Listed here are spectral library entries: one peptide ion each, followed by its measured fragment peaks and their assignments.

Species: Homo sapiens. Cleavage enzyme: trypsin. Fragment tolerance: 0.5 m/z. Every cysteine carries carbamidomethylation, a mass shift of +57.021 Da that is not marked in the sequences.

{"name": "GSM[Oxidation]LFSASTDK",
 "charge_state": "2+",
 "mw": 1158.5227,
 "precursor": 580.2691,
 "mzs": [258.11,261.11,262.13,274.09,291.28,292.06,296.22,308.45,363.19,364.26,374.29,377.19,378.29,387.26,405.16,406.32,432.20,447.22,450.23,451.33,508.39,521.29,548.22,552.25,553.40,562.42,571.36,608.29,609.34,621.30,639.46,640.36,665.41,692.38,693.39,710.35,711.47,755.40,756.42,779.46,783.53,784.55,797.30,845.47,850.64,855.74,868.49,869.53,882.65,883.64,884.65,923.54,931.35,934.60,948.40,1011.69,1012.70,1013.57,1014.69,1015.62,1016.53],
 "intensities": [13,12,19,28,16,114,12,10,96,12,14,87,15,22,161,33,25,19,197,50,674,190,125,382,146,677,1000,719,149,53,89,20,21,75,27,136,33,664,182,30,22,54,52,22,11,17,364,172,22,89,49,12,14,18,17,55,28,23,23,37,21],
 "ann": ["","","y2","b3-18","","b3","","","y3","y3 isotope","","a4","","b4-18","b4","b4 isotope","y4-18","","y4","y4 isotope","y9^2","y5","","b5","b5 isotope","","prec-18^2","y6","y6 isotope","b6-18","b6","b6 isotope","","b7-18","b7-18 isotope","b7","b7 isotope","y7","y7 isotope","b8-18","","","b8","","","","y8","y8 isotope","","","","","","","","","","","","y9","y9 isotope"]}
Est. probability: 99%